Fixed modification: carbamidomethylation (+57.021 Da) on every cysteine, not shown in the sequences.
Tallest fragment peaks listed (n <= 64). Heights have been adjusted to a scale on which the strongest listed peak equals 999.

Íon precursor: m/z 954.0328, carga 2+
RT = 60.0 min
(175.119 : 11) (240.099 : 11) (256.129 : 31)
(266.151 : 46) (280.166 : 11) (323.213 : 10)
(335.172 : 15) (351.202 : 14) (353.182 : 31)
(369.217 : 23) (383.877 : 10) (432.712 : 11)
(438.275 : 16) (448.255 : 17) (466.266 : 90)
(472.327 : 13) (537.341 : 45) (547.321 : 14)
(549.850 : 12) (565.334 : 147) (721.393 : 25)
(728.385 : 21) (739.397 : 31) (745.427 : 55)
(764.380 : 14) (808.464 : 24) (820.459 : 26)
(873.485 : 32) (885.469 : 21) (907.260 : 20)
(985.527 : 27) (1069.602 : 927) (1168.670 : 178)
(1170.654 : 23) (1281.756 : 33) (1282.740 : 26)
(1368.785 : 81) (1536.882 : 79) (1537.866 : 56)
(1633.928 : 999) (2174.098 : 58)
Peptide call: SSVPPASLVPVQPTALTSR (very high)
Modified residues: none
Elemental formula: C84H143N23O27
Monoisotopic mass: 1906.0524 Da
Precursor error: -0.7 ppm
Intensity explained: 86%
Backbone bonds with an ion: 10 of 18
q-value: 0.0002
Species: Candida albicans
Observed mass: 1906.051 Da
Peak identities: y1 = 175.119, y5 = 547.321, y7 = 745.427, y8 = 873.485, y10 = 1069.602, y11 = 1168.670, y12 = 1281.756, y13 = 1368.785, y15 = 1536.882, y16 = 1633.928, b8 = 739.397, y16-H2O^2+ = 808.464, b3-H2O = 256.129, b4-H2O = 353.182, b8-H2O = 721.393, b9-H2O = 820.459, PPA internal = 266.151, PASL internal = 369.217, PPASL internal = 466.266, PPASLV internal = 565.334

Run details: Organism of origin: Candida albicans. Glass-bead lysis, then 12% SDS-PAGE with 8 gel fractions per lane and in-gel tryptic digestion. C18 nanoLC with a 92 min gradient on a Q Exactive, DDA top-10 HCD. Reinjections used exclusion lists of the most abundant peptides. Sample details: strain: T0; genotype: wild type; material: cells; medium: YPD; time: exponential phase (OD 1.0-1.5). Digest: trypsin. The instrument in this experiment was Q Exactive.